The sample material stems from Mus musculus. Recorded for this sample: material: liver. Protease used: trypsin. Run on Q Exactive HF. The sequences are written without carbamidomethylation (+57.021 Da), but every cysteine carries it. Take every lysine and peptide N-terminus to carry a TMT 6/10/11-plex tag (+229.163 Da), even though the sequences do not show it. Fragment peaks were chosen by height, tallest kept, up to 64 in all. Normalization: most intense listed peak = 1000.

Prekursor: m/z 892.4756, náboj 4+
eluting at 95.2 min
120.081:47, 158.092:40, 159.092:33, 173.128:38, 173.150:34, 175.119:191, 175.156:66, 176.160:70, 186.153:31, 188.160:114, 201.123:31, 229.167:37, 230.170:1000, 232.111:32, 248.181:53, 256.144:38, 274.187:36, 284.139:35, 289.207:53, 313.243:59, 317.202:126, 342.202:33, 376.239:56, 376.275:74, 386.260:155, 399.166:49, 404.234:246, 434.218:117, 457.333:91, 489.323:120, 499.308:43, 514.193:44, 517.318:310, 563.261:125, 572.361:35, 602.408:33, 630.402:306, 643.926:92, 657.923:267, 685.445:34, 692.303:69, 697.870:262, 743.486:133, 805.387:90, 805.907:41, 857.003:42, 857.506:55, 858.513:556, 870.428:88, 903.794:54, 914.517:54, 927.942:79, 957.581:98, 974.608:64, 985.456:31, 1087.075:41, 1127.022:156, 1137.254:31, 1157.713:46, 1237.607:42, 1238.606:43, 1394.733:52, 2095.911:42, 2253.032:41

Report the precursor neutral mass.
Result 3565.873 Da; calc: (m/z − 1.00728) × 4.

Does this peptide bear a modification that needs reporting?
No, none.

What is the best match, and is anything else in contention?
1) SSILLDVKPWDDETDMTKLEECVR (0.99)

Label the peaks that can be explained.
{"158.092": "y1-NH3", "159.092": "immonium W", "173.128": "int SI-CO", "175.119": "y1", "201.123": "int SI", "230.170": "tag ion", "256.144": "int PW-CO", "274.187": "y2", "284.139": "int PW", "289.207": "a1", "317.202": "b1", "342.202": "int LLD", "376.239": "a2", "399.166": "int PWD", "404.234": "b2", "434.218": "y3", "457.333": "int VK", "489.323": "a3", "499.308": "b3-H2O", "514.193": "int PWDD", "517.318": "b3", "563.261": "y4", "572.361": "int DVK", "602.408": "a4", "630.402": "b4", "657.923": "b8²⁺", "685.445": "int LDVK", "692.303": "y5", "697.870": "y9²⁺", "743.486": "b5", "805.387": "y6", "805.907": "y11²⁺", "857.003": "b11²⁺", "857.506": "b11²⁺ 13C", "858.513": "b6", "870.428": "y12²⁺", "903.794": "y18³⁺", "914.517": "b12²⁺", "927.942": "y13²⁺", "957.581": "b7", "985.456": "y14²⁺", "1087.075": "b15²⁺", "1127.022": "y16²⁺", "1394.733": "y9", "2253.032": "y16"}

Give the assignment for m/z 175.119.
The signal at m/z 175.119 is annotated y1: the last residue (R), charge 1+.

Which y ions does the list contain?
y1, y2, y3, y4, y5, y6, y9, y11, y12, y13, y14, y16 and y18.

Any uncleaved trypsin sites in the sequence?
1, on the C-terminal side of K18.